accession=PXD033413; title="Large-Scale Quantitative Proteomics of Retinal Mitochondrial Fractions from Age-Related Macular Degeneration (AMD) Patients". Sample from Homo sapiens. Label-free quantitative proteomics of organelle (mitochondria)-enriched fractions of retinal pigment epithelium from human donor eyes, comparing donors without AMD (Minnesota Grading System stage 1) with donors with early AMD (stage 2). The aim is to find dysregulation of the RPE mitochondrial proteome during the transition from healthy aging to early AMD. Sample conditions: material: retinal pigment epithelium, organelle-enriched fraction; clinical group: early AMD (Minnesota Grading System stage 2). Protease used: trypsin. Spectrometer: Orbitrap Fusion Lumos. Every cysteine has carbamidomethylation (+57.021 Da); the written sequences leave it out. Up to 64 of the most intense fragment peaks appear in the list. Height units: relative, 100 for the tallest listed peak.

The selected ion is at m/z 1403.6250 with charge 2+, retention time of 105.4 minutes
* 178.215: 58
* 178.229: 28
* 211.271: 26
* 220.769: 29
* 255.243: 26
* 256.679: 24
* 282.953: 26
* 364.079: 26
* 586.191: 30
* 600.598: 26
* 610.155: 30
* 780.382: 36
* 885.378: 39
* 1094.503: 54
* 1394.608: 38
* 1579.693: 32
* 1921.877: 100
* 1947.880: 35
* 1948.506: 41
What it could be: {"QECGEPALPSASEEQVAQDTEEVFR": "tentative, 60%"}
Observed mass: 2805.235 Da
Marked peaks:
b5-H2O 586.19
y6 780.38
b8 885.38
y9 1094.50
prec-H2O++ 1394.61
y13 1579.69
y17 1921.88